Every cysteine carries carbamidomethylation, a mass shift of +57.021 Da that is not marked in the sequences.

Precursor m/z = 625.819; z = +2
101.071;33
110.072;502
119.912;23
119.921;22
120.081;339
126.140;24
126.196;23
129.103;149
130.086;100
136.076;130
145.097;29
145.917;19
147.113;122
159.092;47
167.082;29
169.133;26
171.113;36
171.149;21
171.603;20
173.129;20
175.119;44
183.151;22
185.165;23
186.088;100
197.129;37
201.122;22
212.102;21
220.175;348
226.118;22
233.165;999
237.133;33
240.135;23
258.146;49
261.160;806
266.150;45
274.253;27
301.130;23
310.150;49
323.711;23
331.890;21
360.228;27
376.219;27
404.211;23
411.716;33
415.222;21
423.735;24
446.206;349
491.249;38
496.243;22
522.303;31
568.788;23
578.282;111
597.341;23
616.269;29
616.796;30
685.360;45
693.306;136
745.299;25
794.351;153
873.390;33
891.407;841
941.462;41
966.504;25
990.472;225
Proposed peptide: FIVPTDSSQEK [99%]
Modified residues: none
Calculated mass: 1249.6190 Da
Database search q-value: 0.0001
From protein: GM01519p (Pld3, Q9VIF2)
Organism: Drosophila melanogaster
Order not fixed by the main ion series: F1-I2, Q9-E10
Marked peaks: y1 = 147.11 | y3 = 404.21 | y4 = 491.25 | y5 = 578.28 | y6 = 693.31 | y7 = 794.35 | y8 = 891.41 | y8++ = 446.21 | y9 = 990.47 | b2 = 261.16 | b3 = 360.23 | y1-H2O = 129.10 | y1-NH3 = 130.09 | y2-H2O = 258.15 | y8-H2O = 873.39 | a2 = 233.17 | VP-CO internal = 169.13 | VP internal = 197.13 | Imm-Q = 101.07 | Imm-F = 120.08

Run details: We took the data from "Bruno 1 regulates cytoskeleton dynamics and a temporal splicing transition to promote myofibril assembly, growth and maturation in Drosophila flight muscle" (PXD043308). Species of origin: Drosophila melanogaster. Recorded for this sample: material: flight muscle. Protein cleavage by trypsin. Acquisition details: instrument Q Exactive HF, fragmentation HCD.